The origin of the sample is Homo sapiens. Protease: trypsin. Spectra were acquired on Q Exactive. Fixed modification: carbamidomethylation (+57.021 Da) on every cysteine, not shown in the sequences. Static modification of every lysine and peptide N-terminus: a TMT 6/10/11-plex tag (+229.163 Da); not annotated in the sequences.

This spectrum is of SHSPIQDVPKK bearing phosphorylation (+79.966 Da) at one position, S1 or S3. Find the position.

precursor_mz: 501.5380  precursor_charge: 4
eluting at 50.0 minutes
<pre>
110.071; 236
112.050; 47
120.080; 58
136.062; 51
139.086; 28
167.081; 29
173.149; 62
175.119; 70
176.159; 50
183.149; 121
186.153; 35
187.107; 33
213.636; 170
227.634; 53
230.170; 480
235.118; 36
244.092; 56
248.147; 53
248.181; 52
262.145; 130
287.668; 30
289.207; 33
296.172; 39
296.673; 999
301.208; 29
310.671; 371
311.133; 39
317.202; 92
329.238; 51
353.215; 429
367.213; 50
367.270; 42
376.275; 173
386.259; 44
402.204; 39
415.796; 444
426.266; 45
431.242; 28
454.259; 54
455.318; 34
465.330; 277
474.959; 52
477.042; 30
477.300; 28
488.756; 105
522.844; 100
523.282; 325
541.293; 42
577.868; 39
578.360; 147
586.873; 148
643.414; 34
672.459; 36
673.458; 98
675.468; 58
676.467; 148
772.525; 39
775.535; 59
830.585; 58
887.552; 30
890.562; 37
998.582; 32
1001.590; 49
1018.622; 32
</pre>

The signal assigned to b2^2 at 227.634, b1 at 317.202 and b2 at 454.259 is compatible with S3 and not with S1. The modification is on S3: SHS[Phospho]PIQDVPKK.

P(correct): 99%
What each peak is: 110.07 imm H; 227.63 b2^2; 230.17 cleaved tag; 244.09 int QD; 262.15 b3-98^2; 289.21 a1; 310.67 b4-98^2; 311.13 b3^2; 317.20 b1; 367.21 b5-98^2; 367.27 y2^2; 376.28 y1; 415.80 y3^2; 426.27 a2; 431.24 b6-98^2; 454.26 b2; 455.32 int PK; 465.33 y4^2; 477.04 p-98^4; 488.76 b7-98^2; 522.84 y5^2; 523.28 b3-98; 577.87 y6-18^2; 578.36 y6-17^2; 586.87 y6^2; 643.41 y7^2; 830.59 y3